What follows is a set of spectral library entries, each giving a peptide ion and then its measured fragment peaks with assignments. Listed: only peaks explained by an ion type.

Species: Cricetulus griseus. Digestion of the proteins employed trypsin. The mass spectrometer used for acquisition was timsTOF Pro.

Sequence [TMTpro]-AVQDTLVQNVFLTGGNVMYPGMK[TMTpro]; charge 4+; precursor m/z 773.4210
[120.082,1000] imm F
[136.076,418] imm Y
[229.093,149] GGN internal
[451.320,174] y1
[475.320,125] b2
[582.362,106] y2
[603.377,99] b3
[639.385,204] y3
[718.406,134] b4
[736.431,614] y4
[819.452,157] b5
[899.507,70] y5
[932.539,279] b6
[1031.604,222] b7
Confidence: secure, 99%